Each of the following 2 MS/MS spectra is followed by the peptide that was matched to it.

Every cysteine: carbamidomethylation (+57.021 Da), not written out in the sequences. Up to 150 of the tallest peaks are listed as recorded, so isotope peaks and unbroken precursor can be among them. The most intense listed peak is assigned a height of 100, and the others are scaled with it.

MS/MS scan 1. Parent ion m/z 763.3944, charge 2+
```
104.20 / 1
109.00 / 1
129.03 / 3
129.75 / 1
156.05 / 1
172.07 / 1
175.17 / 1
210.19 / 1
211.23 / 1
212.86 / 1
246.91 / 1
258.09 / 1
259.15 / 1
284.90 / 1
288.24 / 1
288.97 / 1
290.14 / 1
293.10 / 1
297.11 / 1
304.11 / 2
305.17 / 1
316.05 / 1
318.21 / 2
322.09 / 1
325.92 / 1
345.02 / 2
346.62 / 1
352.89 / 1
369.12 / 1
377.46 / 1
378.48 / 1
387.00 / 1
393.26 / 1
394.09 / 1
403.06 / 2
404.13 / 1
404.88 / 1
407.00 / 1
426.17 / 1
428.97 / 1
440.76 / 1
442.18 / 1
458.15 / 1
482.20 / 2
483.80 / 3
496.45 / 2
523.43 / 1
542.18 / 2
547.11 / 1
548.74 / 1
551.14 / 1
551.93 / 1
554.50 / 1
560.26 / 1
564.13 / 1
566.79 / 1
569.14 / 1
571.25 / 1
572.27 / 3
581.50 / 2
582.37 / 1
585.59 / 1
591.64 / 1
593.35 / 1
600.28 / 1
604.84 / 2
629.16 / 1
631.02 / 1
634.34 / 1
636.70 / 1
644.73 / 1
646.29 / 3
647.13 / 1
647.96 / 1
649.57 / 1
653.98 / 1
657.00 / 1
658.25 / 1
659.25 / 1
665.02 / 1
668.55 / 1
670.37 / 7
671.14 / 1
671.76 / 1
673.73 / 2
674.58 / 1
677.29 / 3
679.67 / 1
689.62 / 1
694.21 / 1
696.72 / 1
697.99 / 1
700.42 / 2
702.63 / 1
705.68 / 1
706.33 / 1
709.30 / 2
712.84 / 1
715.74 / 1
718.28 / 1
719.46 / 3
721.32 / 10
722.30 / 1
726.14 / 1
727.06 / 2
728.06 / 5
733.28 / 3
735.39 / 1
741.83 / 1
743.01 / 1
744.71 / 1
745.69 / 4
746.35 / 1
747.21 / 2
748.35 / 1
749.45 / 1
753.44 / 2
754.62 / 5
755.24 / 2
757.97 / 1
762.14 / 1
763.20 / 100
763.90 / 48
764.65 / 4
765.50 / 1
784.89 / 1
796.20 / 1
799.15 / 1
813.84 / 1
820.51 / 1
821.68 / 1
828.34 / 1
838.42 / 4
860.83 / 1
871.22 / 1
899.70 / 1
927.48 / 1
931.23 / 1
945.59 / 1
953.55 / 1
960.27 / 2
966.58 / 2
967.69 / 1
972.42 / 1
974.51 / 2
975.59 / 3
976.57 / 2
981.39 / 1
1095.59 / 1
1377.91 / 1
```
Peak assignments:
y1 175.17
y2 288.24
y4 482.20
y5 581.50
y6 709.30
y7 838.42
y8 966.58
y8++ 483.80
y9 1095.59
y10++ 604.84
y12++ 728.06
b3 318.21
b5 560.26
b8 945.59
y7-H2O 820.51
b5-H2O 542.18
b8-H2O 927.48
a3 290.14
parent-H2O++ 754.62
Imm-M 104.20
y5 iso1 582.37
y8 iso1 967.69
Peptide call: ADMLEKEQVGHIR, almost certain
Mods: none
Elemental formula: C64H108N20O21S
Cleavages seen: 10 of 12
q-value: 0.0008
Measured neutral mass: 1524.774 Da

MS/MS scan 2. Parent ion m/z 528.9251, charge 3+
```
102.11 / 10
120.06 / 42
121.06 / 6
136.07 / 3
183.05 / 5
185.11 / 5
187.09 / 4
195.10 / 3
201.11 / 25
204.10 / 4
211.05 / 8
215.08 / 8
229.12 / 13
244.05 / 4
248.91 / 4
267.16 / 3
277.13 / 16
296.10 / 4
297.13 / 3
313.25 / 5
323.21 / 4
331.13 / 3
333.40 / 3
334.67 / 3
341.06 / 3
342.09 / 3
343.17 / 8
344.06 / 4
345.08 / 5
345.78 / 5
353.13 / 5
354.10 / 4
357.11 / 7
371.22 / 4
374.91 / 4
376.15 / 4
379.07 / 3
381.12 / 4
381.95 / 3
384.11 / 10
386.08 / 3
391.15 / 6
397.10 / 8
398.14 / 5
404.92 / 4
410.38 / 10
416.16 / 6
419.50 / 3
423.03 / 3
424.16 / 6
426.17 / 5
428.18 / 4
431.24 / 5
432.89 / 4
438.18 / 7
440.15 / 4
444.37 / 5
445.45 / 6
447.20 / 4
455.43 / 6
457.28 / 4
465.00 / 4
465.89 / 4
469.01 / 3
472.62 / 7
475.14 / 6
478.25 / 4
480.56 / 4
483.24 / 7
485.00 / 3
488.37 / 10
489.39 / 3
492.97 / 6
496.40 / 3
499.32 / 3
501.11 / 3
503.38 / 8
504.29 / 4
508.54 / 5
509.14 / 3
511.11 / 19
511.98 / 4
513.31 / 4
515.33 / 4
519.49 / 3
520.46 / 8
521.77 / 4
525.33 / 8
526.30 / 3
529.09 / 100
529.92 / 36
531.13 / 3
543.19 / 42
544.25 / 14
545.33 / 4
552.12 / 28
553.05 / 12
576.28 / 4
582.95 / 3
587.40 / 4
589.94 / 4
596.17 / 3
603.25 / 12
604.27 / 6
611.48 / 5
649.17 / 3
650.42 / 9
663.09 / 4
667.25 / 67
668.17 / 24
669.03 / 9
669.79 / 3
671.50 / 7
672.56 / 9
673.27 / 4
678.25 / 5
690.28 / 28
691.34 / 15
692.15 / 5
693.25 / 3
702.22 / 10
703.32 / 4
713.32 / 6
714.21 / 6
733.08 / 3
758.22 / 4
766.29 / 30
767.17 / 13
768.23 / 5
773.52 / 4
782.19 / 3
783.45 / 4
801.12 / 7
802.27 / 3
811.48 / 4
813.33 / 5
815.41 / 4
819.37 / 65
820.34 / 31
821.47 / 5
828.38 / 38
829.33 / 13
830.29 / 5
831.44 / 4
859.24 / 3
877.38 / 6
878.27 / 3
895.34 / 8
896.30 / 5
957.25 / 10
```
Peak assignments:
y3 381.12
y5 552.12
y6 667.25
y7 766.29
y7++ 384.11
y8 895.34
y12++ 671.50
b2 244.05
b3 357.11
b5 543.19
b6 690.28
b7 819.37
b7++ 410.38
b11++ 603.25
b4-H2O 426.17
a4 416.16
Imm-F 120.06
b5 iso1 544.25
y5 iso1 553.05
y6 iso1 668.17
b6 iso1 691.34
y7 iso1 767.17
b7 iso1 820.34
y8 iso1 896.30
Peptide call: KDLSVFEVDGNM[+15.9949]SK, almost certain
Mods: oxidation on M12
Elemental formula: C67H109N17O25S
Cleavages seen: 8 of 13
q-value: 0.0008
Measured neutral mass: 1583.753 Da

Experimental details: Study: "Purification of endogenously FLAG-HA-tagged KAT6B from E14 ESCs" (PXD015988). The sample was obtained from Mus musculus. Sample details: strain: E14 embryonic stem cells; material: nuclear extract; genotype: endogenous N-terminal FLAG-HA-tagged Kat6b; treatment: FLAG affinity purification, bait KAT6B; extract: anti-FLAG pull-down eluate, in-gel trypsin digest. The sample was digested using trypsin. Instrument used: Orbitrap Fusion Lumos. Fragmentation used: HCD. Fragments were measured at unit resolution, so match them within 0.5 m/z.